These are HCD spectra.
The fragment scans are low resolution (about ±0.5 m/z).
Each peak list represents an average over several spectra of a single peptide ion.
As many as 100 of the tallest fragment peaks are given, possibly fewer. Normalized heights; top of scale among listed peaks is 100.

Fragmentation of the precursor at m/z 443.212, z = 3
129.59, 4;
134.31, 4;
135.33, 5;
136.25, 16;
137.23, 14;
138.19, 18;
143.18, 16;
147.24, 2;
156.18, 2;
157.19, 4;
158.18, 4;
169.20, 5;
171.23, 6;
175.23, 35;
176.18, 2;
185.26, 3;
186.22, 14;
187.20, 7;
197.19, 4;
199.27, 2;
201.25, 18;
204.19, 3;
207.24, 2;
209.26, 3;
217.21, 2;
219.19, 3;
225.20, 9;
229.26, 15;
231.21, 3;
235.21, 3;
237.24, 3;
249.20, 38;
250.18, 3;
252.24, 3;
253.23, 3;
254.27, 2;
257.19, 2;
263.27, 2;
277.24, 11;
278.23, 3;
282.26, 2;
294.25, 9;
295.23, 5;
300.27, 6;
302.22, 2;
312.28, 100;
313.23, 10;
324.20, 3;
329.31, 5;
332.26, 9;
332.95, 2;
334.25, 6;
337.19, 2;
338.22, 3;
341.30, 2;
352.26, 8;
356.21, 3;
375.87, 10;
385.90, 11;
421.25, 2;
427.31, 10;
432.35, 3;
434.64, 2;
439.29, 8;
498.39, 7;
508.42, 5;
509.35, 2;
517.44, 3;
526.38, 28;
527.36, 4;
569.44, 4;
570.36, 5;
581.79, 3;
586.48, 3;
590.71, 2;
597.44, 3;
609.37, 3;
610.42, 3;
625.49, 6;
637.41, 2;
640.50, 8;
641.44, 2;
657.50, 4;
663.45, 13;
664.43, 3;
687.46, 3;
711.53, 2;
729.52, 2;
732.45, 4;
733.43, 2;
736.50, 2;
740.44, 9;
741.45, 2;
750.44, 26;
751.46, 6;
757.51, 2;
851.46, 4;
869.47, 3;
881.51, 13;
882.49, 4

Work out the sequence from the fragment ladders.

The precursor m/z of 443.212 at charge 3+ translates to a neutral mass of 1326.614 Da.

Here is the y series, read from the C-terminus and starting from water plus a proton (19.018):
y1 175.23: +156.21 = R
y2 312.28: +137.05 = H
y3 427.31: +115.03 = D
y4 526.38: +99.07 = V
y5 663.45: +137.07 = H
y6 750.44: +86.99 = S
y7 881.51: +131.07 = M
From the final y ion to the whole peptide (MH+): 446.11 = a gap, not read here

Series: b; read from: N-terminus; start: a proton (1.007):
b2 277.24: +276.23 = a gap that fits E + F, or E + M(+15.99), or L/I + Y (order open)
b3 334.25: +57.01 = G

The complement of y 881.51 lies 112.87 from b 334.25: L/I

Putting the steps together: (276.23 Da)GLMSHVDHR. This is not a full sequence. Leu and Ile weigh the same, so both are written L.

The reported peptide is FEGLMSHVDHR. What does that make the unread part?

FE accounts for the 276.23 gap (calc. 276.111).
Its calculated mass is 1326.614 Da, and the precursor gives 1326.614.

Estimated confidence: secure, 99%
Marked peaks: 175.23 y1, 312.28 y2, 427.31 y3, 526.38 y4, 663.45 y5, 332.26 y5++, 750.44 y6, 375.87 y6++, 881.51 y7, 277.24 b2, 334.25 b3, 294.25 y2-H2O, 249.20 a2, 527.36 y4 isotope, 664.43 y5 isotope, 751.46 y6 isotope, 882.49 y7 isotope